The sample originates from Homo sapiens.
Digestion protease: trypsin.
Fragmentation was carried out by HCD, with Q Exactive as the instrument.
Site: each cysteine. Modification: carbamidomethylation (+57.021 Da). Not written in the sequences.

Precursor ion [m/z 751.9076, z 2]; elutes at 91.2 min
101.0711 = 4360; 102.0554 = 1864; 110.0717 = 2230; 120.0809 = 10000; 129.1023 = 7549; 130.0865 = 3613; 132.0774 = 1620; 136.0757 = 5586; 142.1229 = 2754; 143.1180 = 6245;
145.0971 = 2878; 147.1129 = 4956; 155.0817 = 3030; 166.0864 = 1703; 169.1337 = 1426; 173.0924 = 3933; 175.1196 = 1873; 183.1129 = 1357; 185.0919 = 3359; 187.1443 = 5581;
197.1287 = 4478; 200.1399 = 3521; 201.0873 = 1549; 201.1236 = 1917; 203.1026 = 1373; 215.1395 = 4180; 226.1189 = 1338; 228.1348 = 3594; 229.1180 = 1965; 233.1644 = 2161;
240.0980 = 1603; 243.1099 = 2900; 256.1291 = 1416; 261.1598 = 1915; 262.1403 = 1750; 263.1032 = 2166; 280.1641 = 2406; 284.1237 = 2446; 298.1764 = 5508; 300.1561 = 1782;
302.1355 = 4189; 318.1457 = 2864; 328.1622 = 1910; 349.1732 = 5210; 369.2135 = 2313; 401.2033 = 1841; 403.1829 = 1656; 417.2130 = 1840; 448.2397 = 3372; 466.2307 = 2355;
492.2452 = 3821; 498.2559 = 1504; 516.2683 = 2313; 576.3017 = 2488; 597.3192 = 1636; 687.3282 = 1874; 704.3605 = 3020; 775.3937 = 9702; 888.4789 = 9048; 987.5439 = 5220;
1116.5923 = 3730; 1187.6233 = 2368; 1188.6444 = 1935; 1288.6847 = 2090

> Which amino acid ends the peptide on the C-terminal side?
Lysine (K).

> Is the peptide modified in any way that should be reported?
Negative.

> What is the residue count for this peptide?
It contains 14 residues.

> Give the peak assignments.
- 147.1129: y(1)
- 262.1403: y(2)
- 349.1732: y(3)
- 448.2397: y(4)
- 576.3017: y(5)
- 704.3605: y(6)
- 775.3937: y(7)
- 888.4789: y(8)
- 987.5439: y(9)
- 1116.5923: y(10)
- 1187.6233: y(11)
- 1288.6847: y(12)
- 215.1395: b(2)
- 516.2683: b(5)
- 129.1023: y(1)-H2O
- 130.0865: y(1)-NH3
- 687.3282: y(6)-NH3
- 197.1287: b(2)-H2O
- 298.1764: b(3)-H2O
- 369.2135: b(4)-H2O
- 498.2559: b(5)-H2O
- 597.3192: b(6)-H2O
- 187.1443: a(2)
- 145.0971: int TA-CO
- 155.0817: int TA-H2O
- 173.0924: int TA
- 185.0919: int TT-H2O
- 200.1399: int QV-CO
- 201.0873: int AE
- 201.1236: int EV-CO
- 203.1026: int TT
- 228.1348: int QV
- 229.1180: int EV
- 284.1237: int TAE-H2O
- 300.1561: int AEV
- 302.1355: int TAE
- 328.1622: int AQQ
- 401.2033: int TAEV
- 403.1829: int TTAE
- 101.0711: Q immonium
- 102.0554: E immonium

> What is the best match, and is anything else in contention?
* LTTAEVIAQQVSDK - 99%